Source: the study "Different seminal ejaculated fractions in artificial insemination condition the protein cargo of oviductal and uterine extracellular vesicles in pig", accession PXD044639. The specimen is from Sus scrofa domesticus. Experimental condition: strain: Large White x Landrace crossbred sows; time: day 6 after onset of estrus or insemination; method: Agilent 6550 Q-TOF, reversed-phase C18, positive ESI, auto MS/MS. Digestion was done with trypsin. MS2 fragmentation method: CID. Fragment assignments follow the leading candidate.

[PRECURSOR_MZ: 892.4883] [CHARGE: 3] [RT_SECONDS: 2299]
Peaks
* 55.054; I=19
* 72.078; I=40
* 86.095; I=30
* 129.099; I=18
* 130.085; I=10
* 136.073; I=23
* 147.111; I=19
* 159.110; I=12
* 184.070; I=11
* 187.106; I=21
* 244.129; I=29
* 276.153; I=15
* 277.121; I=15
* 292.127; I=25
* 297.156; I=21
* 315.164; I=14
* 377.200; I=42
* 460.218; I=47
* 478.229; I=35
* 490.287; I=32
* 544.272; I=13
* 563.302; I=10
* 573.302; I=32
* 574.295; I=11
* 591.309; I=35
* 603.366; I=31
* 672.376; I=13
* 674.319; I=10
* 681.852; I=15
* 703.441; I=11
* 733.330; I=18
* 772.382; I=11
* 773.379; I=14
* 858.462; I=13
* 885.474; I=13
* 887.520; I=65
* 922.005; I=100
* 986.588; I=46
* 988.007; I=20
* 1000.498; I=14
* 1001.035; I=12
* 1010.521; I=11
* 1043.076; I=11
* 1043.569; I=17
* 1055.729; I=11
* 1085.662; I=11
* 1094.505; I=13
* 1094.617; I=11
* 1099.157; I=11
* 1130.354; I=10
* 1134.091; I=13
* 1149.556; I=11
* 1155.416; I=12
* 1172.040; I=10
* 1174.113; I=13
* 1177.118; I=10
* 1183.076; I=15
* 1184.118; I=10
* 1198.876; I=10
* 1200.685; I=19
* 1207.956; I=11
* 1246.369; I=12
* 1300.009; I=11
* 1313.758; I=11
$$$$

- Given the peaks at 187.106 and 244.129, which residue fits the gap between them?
  Here the gap is 57.023, a match for glycine (G) with its residue mass of 57.021.

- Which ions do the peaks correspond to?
  147.111 [y1], 276.153 [y2], 377.200 [y3], 490.287 [y4], 603.366 [y5], 887.520 [y8], 986.588 [y9], 1085.662 [y10], 1200.685 [y11], 1313.758 [y12], 1043.076 [y19^2], 187.106 [b2], 244.129 [b3], 315.164 [b4], 478.229 [b5], 591.309 [b6], 858.462 [b9], 130.085 [y1-NH3], 297.156 [b4-H2O], 460.218 [b5-H2O], 573.302 [b6-H2O], 159.110 [a2], 292.127 [internal-GAY], 544.272 [internal-PAVFE], 72.078 [immonium V], 86.095 [immonium L/I], 136.073 [immonium Y], 1043.569 [y19^2 M+1]

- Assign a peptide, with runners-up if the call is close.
  SVGAYLPAVFEEVLDVVNAVILTEK
Certainty: confident, 99%

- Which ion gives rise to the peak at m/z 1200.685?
  The peak at m/z 1200.685 is y11: the last 11 residues (DVVNAVILTEK), charge 1+.

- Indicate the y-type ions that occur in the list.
  y1, y2, y3, y4, y5, y8, y9, y10, y11, y12 and y19.